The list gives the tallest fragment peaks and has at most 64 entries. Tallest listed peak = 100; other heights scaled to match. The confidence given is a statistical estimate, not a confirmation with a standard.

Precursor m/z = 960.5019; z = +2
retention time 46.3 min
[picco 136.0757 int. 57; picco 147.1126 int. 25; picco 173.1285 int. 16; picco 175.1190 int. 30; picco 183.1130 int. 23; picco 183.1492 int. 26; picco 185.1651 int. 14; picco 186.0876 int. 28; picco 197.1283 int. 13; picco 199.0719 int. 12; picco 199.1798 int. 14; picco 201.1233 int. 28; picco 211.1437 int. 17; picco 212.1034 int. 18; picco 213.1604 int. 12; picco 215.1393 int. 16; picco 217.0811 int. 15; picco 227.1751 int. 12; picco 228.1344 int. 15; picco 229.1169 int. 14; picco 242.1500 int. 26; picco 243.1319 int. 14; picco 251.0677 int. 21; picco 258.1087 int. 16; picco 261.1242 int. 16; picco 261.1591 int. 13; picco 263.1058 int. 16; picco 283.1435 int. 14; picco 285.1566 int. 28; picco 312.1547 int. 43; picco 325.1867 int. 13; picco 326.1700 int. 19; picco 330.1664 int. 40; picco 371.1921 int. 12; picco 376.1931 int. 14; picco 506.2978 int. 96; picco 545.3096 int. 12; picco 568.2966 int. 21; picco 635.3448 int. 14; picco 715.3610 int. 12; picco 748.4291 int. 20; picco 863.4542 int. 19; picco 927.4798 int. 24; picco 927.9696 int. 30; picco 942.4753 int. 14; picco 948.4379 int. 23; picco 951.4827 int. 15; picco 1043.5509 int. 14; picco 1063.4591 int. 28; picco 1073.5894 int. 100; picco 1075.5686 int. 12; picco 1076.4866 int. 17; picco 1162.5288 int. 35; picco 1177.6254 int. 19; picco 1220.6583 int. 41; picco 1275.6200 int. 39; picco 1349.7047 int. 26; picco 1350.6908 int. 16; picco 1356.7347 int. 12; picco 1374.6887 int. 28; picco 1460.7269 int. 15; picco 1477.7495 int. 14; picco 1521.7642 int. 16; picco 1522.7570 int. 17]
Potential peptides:
#1 LSELQEFPIDLEPYVK (prob. 99%)
Theoretical neutral mass: 1918.9928 Da; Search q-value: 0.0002; Measured neutral mass: 1918.989 Da
Explained peaks: y9+ at 1073.59, y4+ at 506.30, Y immonium at 136.08, b3-H2O+ at 312.15, y10+ at 1220.66, b3+ at 330.17, b2+ at 201.12, int. LQ at 242.15, y11+ at 1349.70, int. PI-CO at 183.15, y1+ at 147.11, b2-H2O+ at 183.11, int. PIDLE at 568.30, y6+ at 748.43, y7+ at 863.45, int. PID at 326.17, int. PI at 211.14, a2+ at 173.13, int. PY at 261.12, int. EL-CO at 215.14, int. QE at 258.11, int. SE at 217.08, y12-NH3+ at 1460.73, int. ID at 229.12, y5+ at 635.34, int. EL at 243.13, y12+ at 1477.75, int. SE-H2O at 199.07, int. ELQ at 371.19

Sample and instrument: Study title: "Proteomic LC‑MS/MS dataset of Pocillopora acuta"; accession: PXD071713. Sample from Pocillopora acuta. Conditions of this sample: material: whole larvae (pool of 10); time: planula larva. Protease: trypsin. How were the spectra acquired? On Q Exactive HF, using HCD.